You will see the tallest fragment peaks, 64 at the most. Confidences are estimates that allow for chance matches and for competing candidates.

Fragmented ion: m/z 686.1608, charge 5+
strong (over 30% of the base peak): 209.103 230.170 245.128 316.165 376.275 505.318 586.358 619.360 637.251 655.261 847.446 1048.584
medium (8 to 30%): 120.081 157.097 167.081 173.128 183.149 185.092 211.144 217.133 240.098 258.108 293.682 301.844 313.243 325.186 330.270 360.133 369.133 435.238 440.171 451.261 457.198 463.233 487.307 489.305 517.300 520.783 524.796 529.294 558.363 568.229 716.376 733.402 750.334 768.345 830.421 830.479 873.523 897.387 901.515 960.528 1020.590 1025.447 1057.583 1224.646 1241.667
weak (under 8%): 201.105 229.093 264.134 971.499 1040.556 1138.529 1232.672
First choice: AHC[Carbamidomethyl]AQSIEQLPMK[TMT6plex]PFAFPSPLNNNEK[TMT6plex] (99%)
Modifications: carbamidomethylation on C3, a TMT 6/10/11-plex tag on K13 and a TMT 6/10/11-plex tag on K26 | Molecular formula: C147[13C]8H242N38[15N]2O43S2 | Cleavages seen: 17 of 25 | Order not fixed by the main ion series: A1-H2, P11-F17, P18-S19
Interpreted peaks:
| m/z | ion |
|---|---|
| 230.170 | whole tag |
| 586.358 | internal PMK[TMT6plex] |
| 376.275 | y1 |
| 316.165 | internal PFA |
| 505.318 | y2 |
| 655.261 | b6 |
| 245.128 | internal PF |
| 619.360 | y3 |
| 847.446 | y5 |
| 637.251 | b6-H2O |
| 209.103 | b2 |
| 217.133 | internal PF-CO |
| 369.133 | b3 |
| 750.334 | b7-H2O |
| 901.515 | internal PMK[TMT6plex]PFA |
| 568.229 | b5 |
| 240.098 | internal EQ-H2O |
| 733.402 | y4 |
| 897.387 | b8 |
| 1025.447 | b9 |
| 768.345 | b7 |
| 183.149 | internal LP-CO |
| 1057.583 | y7 |
| 529.294 | y7²⁺ |
| 1241.667 | y9 |
| 830.421 | y5-NH3 |
| 120.081 | Imm-F |
| 463.233 | internal PFAF |
| 258.108 | internal EQ |
| 325.186 | internal PLN |
| 440.171 | b4 |
| 211.144 | internal LP |
| 487.307 | y2-H2O |
| 520.783 | y7-NH3²⁺ |
| 716.376 | y4-NH3 |
| 360.133 | internal C[Carbamidomethyl]AQ |
| 830.479 | internal PMK[TMT6plex]PF |
| 167.081 | internal PS-H2O |
| 1224.646 | y9-NH3 |
| 185.092 | internal PS |
| 960.528 | y6 |
| 157.097 | internal PS-CO |
| 489.305 | internal MK[TMT6plex] |
| 1040.556 | y7-NH3 |
| 1138.529 | b10 |
| 229.093 | internal NN |

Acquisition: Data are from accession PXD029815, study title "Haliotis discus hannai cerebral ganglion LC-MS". organism=Haliotis discus hannai. Sample conditions: run type: fraction series; material: cerebral ganglion; time of day: 00:00 (group D) and 12:00 (group L) mixed in TMT set. Digestion: trypsin. Note that the data were acquired on LTQ FT with HCD fragmentation.